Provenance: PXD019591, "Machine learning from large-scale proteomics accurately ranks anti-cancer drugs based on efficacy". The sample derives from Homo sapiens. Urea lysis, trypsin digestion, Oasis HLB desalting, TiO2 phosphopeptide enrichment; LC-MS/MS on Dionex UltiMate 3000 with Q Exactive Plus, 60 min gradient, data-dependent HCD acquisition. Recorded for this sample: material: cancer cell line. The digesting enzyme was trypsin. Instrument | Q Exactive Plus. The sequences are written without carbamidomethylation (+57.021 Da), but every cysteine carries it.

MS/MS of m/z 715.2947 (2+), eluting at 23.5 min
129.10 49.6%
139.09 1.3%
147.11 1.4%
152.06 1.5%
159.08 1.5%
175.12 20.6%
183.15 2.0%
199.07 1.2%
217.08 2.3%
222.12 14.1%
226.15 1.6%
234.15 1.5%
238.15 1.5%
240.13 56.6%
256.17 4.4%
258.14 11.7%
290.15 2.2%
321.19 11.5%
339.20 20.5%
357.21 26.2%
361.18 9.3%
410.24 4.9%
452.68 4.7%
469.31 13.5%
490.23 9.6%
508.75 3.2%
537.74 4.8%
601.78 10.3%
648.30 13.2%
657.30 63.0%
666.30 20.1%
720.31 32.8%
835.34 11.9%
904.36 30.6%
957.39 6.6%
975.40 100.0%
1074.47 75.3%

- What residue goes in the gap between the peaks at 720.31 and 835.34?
  Observed 115.03, residue mass 115.03, matched to aspartate (D).

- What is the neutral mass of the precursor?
  Using (m/z − 1.00728) × 2, the mass is 1428.575 Da.

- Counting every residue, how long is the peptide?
  12 residues in total.

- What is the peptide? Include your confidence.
  - EKVAS[Phospho]DTEEADR [99%]

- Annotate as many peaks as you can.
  {"975.40": "y9-H3PO4", "1074.47": "y10-H3PO4", "240.13": "b2-H2O", "720.31": "y6", "904.36": "y8-H3PO4", "357.21": "b3", "175.12": "y1", "339.20": "b3-H2O", "666.30": "p-H3PO4^2", "835.34": "y7", "258.14": "b2", "601.78": "y11-H3PO4^2", "490.23": "y4", "361.18": "y3", "410.24": "b4-H2O", "537.74": "y10-H3PO4^2", "452.68": "y8-H3PO4^2", "217.08": "internal-DT", "290.15": "y2", "199.07": "internal-DT-H2O"}

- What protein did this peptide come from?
  Arginine-glutamic acid dipeptide repeats protein (RERE, Q9P2R6), residues 652 to 663.

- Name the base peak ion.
  Identity of m/z 975.40: y9-H3PO4 - the last 9 residues (ASDTEEADR), charge 1+ after loss of phosphoric acid.